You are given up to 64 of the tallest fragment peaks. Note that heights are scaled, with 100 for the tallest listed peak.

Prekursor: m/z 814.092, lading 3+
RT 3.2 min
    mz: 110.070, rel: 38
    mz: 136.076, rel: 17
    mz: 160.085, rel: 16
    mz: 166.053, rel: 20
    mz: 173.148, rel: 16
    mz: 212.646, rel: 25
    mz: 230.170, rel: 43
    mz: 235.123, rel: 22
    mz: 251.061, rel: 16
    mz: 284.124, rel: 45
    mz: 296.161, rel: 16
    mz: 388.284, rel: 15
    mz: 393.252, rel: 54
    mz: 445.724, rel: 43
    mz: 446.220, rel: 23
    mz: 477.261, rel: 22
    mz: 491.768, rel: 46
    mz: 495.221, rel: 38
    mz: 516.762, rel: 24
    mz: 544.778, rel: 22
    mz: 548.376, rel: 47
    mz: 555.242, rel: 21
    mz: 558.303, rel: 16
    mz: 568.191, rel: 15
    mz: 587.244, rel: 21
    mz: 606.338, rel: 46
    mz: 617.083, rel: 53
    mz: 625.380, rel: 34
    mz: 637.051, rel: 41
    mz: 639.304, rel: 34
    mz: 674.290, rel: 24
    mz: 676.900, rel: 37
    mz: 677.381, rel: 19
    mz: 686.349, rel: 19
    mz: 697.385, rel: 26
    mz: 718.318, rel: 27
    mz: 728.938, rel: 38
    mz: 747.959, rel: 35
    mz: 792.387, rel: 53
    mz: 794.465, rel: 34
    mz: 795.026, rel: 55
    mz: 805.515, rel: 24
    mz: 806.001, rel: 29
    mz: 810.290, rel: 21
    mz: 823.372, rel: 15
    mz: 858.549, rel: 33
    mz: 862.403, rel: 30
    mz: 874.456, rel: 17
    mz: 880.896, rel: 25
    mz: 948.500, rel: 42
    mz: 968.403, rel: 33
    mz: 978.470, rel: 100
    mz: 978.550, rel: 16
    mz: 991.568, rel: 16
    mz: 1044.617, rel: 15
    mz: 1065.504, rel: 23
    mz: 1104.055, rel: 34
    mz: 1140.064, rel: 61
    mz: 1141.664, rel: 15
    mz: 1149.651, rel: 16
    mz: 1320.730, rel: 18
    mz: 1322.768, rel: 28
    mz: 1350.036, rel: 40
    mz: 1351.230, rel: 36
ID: [TMTpro]-GDEADVSSPHPGEPNVPK[TMTpro] (prob. 0.90)
Modified residues: a TMTpro tag on the N-terminus and a TMTpro tag on K18
Molecular formula: C93[13C]14H168N24[15N]4O36
Bonds covered: 8 of 17
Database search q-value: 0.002
Residues whose order the peaks leave open: G1-D2, E3-D5, V6-S7, P9-H10, G12-E13, P14-V16, P17-K18
Matched peaks:
  110.07 imm(H)
  477.26 b2
  548.38 y2
  792.39 b5
  858.55 y5
  978.47 b7
  1044.62 y7
  1065.50 b8
  1141.66 y8

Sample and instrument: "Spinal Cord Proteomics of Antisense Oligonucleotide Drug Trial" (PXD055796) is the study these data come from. Sample organism: Homo sapiens. Sample details: run type: fraction series; material: spinal cord tissue; extract: high-pH reversed-phase peptide fraction; fraction: 43. The proteins had been digested by trypsin. Instrument: Orbitrap Astral (fragmentation by HCD).